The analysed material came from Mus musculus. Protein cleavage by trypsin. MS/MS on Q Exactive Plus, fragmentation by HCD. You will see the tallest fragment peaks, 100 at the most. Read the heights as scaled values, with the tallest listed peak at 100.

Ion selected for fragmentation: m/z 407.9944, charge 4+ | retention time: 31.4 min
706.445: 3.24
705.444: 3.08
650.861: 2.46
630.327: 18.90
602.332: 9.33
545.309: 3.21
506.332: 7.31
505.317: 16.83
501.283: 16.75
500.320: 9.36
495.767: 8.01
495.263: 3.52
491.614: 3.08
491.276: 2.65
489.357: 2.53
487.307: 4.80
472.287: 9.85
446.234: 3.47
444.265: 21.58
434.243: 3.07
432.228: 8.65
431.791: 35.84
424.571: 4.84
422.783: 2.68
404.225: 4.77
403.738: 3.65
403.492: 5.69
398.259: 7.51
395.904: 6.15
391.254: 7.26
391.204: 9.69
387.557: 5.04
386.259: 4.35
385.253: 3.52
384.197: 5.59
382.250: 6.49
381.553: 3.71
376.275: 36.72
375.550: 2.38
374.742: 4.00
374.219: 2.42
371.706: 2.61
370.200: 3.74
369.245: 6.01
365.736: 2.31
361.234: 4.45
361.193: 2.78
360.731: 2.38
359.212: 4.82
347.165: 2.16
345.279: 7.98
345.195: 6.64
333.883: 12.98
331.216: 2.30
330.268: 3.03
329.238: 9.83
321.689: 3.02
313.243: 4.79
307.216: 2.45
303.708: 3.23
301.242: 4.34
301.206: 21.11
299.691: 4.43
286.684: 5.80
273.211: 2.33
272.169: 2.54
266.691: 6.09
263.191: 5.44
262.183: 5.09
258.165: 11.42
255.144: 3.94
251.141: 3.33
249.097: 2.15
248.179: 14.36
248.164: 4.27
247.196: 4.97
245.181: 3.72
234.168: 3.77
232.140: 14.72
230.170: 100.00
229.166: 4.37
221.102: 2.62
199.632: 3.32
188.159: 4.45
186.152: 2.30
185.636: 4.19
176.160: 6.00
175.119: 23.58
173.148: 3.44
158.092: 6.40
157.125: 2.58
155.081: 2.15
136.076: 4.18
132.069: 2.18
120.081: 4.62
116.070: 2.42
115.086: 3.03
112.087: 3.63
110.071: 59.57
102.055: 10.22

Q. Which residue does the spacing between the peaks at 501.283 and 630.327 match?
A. The gap comes to 129.044. The residue that fits is glutamate (E), residue mass 129.043.

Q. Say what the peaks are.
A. y1 at 376.28 | y2 at 505.32 | y3(2+) at 431.79 | y4(2+) at 500.32 | y4(3+) at 333.88 | y6(3+) at 395.90 | y7(2+) at 650.86 | y7(3+) at 434.24 | b1 at 329.24 | b2 at 444.27 | b3 at 501.28 | b4 at 630.33 | b5(2+) at 384.20 | b6(3+) at 375.55 | y2-18 at 487.31 | y3-18(2+) at 422.78 | a1 at 301.24 | a4 at 602.33 | precursor-18(4+) at 403.49 | precursor-17(4+) at 403.74 | imm. E at 102.06 | imm. H at 110.07 | whole tag at 230.17

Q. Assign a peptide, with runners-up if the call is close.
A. [+229.1629]-VN[+0.9840]GEHK[+229.1629]EK[+229.1629], probability 99%

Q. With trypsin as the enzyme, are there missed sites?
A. 1, C-terminal to K6.

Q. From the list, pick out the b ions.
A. b1, b2, b3, b4, b5 and b6.

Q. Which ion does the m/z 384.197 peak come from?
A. m/z 384.197 is b5(2+): the first 5 residues (VNGEH), charge 2+.

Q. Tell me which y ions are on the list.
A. y1, y2, y3, y4, y6 and y7.